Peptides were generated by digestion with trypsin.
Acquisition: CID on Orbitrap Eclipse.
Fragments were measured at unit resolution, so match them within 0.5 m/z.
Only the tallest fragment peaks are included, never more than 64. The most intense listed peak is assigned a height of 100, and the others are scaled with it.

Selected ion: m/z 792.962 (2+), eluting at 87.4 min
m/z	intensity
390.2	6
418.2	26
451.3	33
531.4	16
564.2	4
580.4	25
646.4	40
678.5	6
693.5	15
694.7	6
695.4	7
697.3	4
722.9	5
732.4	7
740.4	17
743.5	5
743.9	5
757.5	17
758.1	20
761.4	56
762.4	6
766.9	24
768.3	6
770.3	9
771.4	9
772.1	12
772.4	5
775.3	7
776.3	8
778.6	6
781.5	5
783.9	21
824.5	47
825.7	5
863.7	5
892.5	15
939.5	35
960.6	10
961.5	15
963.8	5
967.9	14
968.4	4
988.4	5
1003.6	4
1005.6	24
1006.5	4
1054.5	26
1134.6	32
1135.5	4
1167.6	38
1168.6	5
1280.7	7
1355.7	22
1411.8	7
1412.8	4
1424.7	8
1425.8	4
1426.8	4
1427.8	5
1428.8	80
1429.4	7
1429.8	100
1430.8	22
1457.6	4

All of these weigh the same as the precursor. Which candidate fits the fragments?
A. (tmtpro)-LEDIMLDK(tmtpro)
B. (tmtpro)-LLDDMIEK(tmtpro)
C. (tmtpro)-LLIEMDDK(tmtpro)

B. b and y ion matches: 5 for A, 14 for B and 6 for C.

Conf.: near certain, 99%
Matched peaks: {"a1": 390.2, "b1": 418.2, "y1": 451.3, "b2": 531.4, "y2": 580.4, "b3": 646.4, "y3": 693.5, "b4-H2O": 743.5, "b4": 761.4, "b4 13C": 762.4, "precursor-H2O(2+)": 783.9, "y4": 824.5, "y4 13C": 825.7, "b5": 892.5, "y5": 939.5, "b6": 1005.6, "b6 13C": 1006.5, "y6": 1054.5, "b7": 1134.6, "b7 13C": 1135.5, "y7": 1167.6, "y7 13C": 1168.6}